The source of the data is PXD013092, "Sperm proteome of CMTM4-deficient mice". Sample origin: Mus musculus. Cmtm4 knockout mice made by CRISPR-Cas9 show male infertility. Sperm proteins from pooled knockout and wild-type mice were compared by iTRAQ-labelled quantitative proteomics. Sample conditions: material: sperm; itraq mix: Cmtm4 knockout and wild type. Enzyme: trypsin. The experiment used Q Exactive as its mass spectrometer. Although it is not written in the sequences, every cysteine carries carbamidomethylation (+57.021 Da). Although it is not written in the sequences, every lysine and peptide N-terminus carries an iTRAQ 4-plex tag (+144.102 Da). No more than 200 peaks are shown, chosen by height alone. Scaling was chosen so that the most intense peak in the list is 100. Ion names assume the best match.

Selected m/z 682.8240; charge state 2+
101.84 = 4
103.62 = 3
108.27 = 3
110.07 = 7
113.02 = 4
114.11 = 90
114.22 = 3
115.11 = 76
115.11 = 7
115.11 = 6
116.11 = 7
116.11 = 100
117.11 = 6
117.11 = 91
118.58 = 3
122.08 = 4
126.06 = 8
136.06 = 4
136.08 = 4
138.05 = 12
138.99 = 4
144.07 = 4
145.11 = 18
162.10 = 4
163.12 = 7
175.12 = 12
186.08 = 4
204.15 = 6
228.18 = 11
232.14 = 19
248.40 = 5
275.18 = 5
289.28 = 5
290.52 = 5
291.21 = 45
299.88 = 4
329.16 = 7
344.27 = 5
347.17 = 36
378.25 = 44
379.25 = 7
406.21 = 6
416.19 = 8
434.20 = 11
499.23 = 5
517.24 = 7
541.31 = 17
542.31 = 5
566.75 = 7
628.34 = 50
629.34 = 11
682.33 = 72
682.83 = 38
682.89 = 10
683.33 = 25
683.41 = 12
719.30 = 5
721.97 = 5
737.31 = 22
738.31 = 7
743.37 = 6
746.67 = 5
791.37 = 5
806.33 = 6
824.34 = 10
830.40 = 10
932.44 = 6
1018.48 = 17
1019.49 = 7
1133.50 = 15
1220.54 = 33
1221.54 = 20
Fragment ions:
m/z 291.21: y1
m/z 378.25: y2
m/z 541.31: y3
m/z 628.34: y4
m/z 743.37: y5
m/z 830.40: y6
m/z 1018.48: y8
m/z 1133.50: y9
m/z 232.14: b1
m/z 347.17: b2
m/z 434.20: b3
m/z 737.31: b6
m/z 824.34: b7
m/z 329.16: b2-H2O
m/z 416.19: b3-H2O
m/z 517.24: b4-H2O
m/z 719.30: b6-H2O
m/z 806.33: b7-H2O
m/z 204.15: a1
m/z 406.21: a3
m/z 682.83: parent^2
m/z 136.08: immonium Y
m/z 145.11: intact tag
m/z 114.11: reporter ion
m/z 115.11: reporter ion
m/z 115.11: reporter ion
m/z 115.11: reporter ion
m/z 116.11: reporter ion
m/z 116.11: reporter ion
m/z 117.11: reporter ion
m/z 117.11: reporter ion
m/z 379.25: y2 iso1
m/z 542.31: y3 iso1
m/z 629.34: y4 iso1
m/z 683.33: parent^2 iso1
m/z 738.31: b6 iso1
m/z 1019.49: y8 iso1
Best match: SDSTSDSYSK, almost certain, 99%
Mods: only the fixed ones
Molecular formula: C50[13C]6H89N13[15N]2O24
Explained intensity: 73%
Bond coverage: 9 of 9
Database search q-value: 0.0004
Observed mass: 1363.633 Da
Termini: one end was not made by the enzyme